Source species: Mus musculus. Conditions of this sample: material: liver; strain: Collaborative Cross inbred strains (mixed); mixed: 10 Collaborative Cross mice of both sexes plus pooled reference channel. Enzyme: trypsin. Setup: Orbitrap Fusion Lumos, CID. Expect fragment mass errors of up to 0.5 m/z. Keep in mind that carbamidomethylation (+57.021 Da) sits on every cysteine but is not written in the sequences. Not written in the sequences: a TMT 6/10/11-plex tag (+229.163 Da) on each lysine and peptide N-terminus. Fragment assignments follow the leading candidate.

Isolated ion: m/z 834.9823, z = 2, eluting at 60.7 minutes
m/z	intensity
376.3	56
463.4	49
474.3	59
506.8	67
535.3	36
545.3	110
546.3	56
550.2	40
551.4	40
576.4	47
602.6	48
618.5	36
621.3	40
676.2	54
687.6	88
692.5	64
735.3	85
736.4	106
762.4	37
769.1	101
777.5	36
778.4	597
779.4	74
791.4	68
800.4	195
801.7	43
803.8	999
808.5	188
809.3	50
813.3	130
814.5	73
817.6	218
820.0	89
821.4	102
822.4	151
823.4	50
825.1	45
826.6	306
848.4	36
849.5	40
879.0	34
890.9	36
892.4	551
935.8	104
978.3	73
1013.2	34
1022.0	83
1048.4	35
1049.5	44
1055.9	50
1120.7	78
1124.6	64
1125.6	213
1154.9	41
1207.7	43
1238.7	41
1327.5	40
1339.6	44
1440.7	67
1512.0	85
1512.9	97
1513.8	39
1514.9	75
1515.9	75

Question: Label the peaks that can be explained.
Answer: 376.3 is y1; 463.4 is y2; 550.2 is y3; 621.3 is y4; 735.3 is y5; 848.4 is y6; 1124.6 is y8; 545.3 is b3; 692.5 is b4; 821.4 is b5; 1048.4 is b7

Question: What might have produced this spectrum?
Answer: {"TTIFEINASSK": 0.99}

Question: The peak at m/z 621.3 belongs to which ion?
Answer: That's y4 at m/z 621.3, in other words the last 4 residues (ASSK), charge 1+.